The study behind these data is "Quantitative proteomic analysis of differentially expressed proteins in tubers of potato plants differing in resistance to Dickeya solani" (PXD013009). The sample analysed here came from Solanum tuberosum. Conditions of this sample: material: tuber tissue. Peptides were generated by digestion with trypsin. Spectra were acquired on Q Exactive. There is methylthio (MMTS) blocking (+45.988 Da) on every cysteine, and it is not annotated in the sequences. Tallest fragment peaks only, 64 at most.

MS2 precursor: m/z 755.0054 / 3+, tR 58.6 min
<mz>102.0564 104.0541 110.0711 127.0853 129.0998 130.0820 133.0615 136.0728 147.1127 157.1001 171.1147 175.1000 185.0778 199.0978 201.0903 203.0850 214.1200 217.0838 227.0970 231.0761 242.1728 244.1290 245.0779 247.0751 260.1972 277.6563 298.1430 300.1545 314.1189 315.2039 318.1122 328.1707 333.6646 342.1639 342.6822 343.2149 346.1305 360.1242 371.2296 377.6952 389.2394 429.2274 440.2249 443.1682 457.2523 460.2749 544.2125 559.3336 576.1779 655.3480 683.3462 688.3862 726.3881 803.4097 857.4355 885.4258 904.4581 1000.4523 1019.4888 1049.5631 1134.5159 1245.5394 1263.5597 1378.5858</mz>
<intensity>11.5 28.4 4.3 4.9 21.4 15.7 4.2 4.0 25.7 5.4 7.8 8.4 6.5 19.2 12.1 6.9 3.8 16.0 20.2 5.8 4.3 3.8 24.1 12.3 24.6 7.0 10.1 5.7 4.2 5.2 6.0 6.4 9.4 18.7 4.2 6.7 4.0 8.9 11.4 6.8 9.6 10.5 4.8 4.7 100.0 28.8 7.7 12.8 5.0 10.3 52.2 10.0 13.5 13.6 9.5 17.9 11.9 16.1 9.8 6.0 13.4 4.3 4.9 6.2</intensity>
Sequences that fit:
  RSVNPEAMDEDDTDEVAEIK (0.99)
Mods: none
Chemical formula: C91H147N25O40S
Precursor error: -0.6 ppm
Explained intensity: 66%
Backbone bonds with an ion: 15 of 19
Observed mass: 2261.994 Da
Residues whose order the peaks leave open: R1-N4, E15-V16
Identified fragments:
mz,ion
102.0564,imm. E
104.0541,imm. M
147.1127,y(1)
171.1147,int VA
203.0850,int AM
214.1200,int VN
217.0838,int DT
245.0779,int DE
247.0751,int MD
260.1972,y(2)
277.6563,b(5)++
300.1545,int EVA
318.1122,int AMD
333.6646,b(6)-NH3++
371.2296,y(3)-H2O
377.6952,b(7)++
389.2394,y(3)
440.2249,b(4)-NH3
457.2523,b(4)
460.2749,y(4)
655.3480,a(6)
683.3462,b(6)
688.3862,y(6)
803.4097,y(7)
857.4355,a(8)
885.4258,b(8)
904.4581,y(8)
1000.4523,b(9)
1019.4888,y(9)
1134.5159,y(10)
1245.5394,y(11)-H2O
1263.5597,y(11)
1378.5858,y(12)